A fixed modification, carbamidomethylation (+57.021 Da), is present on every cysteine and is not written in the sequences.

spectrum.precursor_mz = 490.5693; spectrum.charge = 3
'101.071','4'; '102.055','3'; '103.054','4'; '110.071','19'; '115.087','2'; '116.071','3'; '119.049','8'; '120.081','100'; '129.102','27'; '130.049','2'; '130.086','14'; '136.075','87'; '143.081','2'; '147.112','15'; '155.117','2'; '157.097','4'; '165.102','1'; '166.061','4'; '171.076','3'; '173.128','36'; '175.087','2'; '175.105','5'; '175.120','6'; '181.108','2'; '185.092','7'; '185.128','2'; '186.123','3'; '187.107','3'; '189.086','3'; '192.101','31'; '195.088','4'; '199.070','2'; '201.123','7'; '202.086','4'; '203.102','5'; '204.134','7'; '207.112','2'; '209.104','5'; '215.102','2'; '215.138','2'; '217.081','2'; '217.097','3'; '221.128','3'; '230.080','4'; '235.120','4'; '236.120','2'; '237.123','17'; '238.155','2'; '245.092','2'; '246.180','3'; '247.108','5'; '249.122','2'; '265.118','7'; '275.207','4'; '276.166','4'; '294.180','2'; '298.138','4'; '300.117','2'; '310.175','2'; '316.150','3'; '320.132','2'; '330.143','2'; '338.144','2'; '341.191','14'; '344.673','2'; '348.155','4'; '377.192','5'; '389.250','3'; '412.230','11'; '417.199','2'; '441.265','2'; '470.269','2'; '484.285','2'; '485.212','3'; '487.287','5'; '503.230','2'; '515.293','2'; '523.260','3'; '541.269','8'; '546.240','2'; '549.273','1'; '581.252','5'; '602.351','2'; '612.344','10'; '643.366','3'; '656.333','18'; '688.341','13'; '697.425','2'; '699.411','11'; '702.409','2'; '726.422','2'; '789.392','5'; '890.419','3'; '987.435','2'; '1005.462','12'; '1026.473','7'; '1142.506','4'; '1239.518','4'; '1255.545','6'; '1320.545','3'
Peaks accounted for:
mz,ion
102.055,imm E
110.071,imm H
120.081,imm F
129.102,y1-H2O
130.086,y1-NH3
136.075,imm Y
147.112,y1
173.128,internal TV-CO
175.105,internal TT-CO
181.108,internal AH-CO
185.092,internal TT-H2O
186.123,y2-H2O
187.107,y2-NH3
189.086,internal DT-CO
195.088,internal HG
199.070,internal DT-H2O
201.123,internal TV
203.102,internal TT
204.134,y2
209.104,internal AH
215.102,internal VD
217.081,internal DT
221.128,internal TF-CO
237.123,a2
247.108,b2-H2O
249.122,internal TF
265.118,b2
298.138,internal TVD-H2O
316.150,internal TVD
320.132,internal EAH-H2O
338.144,internal EAH
341.191,y3
344.673,y6++
348.155,b3-H2O
412.230,y4
417.199,internal TTVD
485.212,internal FEAH
503.230,y9++
523.260,y5-H2O
541.269,y5
688.341,y6
789.392,y7
1005.462,y9
Ranking:
  YTTVDTTFEAHGK (0.99)
Formula: C65H96N16O23
Backbone bonds with an ion: 9 of 12
Neutral mass: 1468.686 Da
Stretches of unproven order: Y1-T2, T3-V4, D5-T6

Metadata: Digestion: trypsin. Spectra from Q Exactive. Multiply charged fragments may be listed at their singly charged m/z, since the data were charge-deconvoluted.